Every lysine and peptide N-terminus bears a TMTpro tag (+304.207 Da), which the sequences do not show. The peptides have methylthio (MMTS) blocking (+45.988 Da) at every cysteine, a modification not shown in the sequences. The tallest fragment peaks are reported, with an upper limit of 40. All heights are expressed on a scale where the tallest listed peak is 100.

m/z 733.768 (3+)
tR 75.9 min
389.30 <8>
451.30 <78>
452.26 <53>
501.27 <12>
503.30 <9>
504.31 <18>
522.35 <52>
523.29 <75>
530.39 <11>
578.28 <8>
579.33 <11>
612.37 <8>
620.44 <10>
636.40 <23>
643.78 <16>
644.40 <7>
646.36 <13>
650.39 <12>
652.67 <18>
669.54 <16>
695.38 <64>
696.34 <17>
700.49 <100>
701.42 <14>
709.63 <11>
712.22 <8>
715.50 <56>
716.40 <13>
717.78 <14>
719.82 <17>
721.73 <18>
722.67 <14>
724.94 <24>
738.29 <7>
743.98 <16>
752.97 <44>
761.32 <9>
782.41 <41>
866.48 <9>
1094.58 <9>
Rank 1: VQTIVLTSGTLSPM[Oxidation]K
Reliability: 60%
Not ruled out: anything else (prob. 40%)
Peak assignments:
389.30 <8> [?]
451.30 <78> [y1+]
452.26 <53> [?]
501.27 <12> [?]
503.30 <9> [?]
504.31 <18> [a2+]
522.35 <52> [?]
523.29 <75> [?]
530.39 <11> [b7++]
578.28 <8> [?]
579.33 <11> [?]
612.37 <8> [y9-H2O++]
620.44 <10> [?]
636.40 <23> [?]
643.78 <16> [?]
644.40 <7> [?]
646.36 <13> [?]
650.39 <12> [?]
652.67 <18> [?]
669.54 <16> [?]
695.38 <64> [y3+]
696.34 <17> [y3+ iso1]
700.49 <100> [b11-H2O++]
701.42 <14> [?]
709.63 <11> [b11++]
712.22 <8> [?]
715.50 <56> [?]
716.40 <13> [?]
717.78 <14> [?]
719.82 <17> [?]
721.73 <18> [?]
722.67 <14> [?]
724.94 <24> [?]
738.29 <7> [?]
743.98 <16> [b12-H2O++]
752.97 <44> [b12++]
761.32 <9> [?]
782.41 <41> [y4+]
866.48 <9> [?]
1094.58 <9> [?]

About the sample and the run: Organism(s): Homo sapiens. The study used BioID proximity labelling to identify proteins near the receptor tyrosine kinase ALK in neuroblastoma cells. Cells expressing inducible ALK-BirA* fusions were stimulated with ALKAL ligands with or without the ALK inhibitor lorlatinib. Biotinylated proteins were pulled down and quantified by TMT multiplexing. Sample details: strain: neuroblastoma cell line expressing inducible ALK-BirA*; material: cells; extract: streptavidin pull-down of biotinylated proteins. The sample was digested using trypsin. MS/MS on Orbitrap Fusion Lumos, fragmentation by CID. Fragments were measured at unit resolution, so match them within 0.5 m/z.